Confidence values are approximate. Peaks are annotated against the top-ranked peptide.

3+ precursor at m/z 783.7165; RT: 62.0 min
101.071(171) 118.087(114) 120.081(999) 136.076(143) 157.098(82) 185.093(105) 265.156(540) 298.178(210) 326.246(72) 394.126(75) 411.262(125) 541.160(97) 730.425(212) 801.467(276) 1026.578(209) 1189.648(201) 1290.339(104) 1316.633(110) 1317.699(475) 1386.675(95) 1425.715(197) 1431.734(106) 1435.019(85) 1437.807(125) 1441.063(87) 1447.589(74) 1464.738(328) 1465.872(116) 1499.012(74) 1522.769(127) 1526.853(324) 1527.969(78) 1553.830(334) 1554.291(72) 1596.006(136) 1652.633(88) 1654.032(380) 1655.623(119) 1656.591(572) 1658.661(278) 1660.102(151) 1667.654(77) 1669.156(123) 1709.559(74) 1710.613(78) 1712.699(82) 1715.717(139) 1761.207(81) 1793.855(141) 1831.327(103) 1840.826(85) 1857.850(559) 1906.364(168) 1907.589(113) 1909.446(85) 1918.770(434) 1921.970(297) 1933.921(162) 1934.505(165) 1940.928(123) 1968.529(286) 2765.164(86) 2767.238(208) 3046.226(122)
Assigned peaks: 118.087 is y_1 +V, 265.156 is y_2 +F, 185.093 is b_2 +SP, 298.178 is b_3 +L, 411.262 is b_4 +L, 730.425 is b_6 +YR, 801.467 is b_7 +A, 1026.578 is b_9 +PQ, 1189.648 is b_10 +Y, 1317.699 is b_11 +Q, 1464.738 is b_12 +M(+15.99), 1857.850 is b_15 +YDD, 1793.855 is b_15-CH4SO, 1840.826 is b_15-NH3, 157.098 is a_2, 394.126 is internal YDD, 541.160 is internal M(+15.99)YDD, 101.071 is immonium Q, 120.081 is immonium F, 136.076 is immonium Y
Ranking:
- SPLLYRAPQYQM(+15.99)YDDVQFV	0.99
Mods: oxidation on M12; Theoretical neutral mass: 2348.1147 Da; Precursor mass error: +5.5 ppm; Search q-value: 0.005; Protein's organism: Caenorhabditis elegans; Neutral mass: 2348.128 Da; Residues the ladder does not order: S1-P2, Y5-R6, P8-Q9, Y13-D15, V16-Q17

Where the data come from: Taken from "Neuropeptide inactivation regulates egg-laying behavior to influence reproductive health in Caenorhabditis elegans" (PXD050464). The biological source of the sample is Caenorhabditis elegans. Day 2 adult hermaphrodites homogenized in methanol/water/acetic acid, sonicated, hexane delipidated, G-10 size exclusion (>700 Da), C18 desalted; nanoLC C18 gradient on Q Exactive Plus, data-dependent Top10 HCD. The sample: material: whole worms (adult hermaphrodites); time: day 2 adult; extract: acidified methanol, hexane delipidated, size-exclusion >700 Da, C18 desalted (endogenous peptides). Protease: none.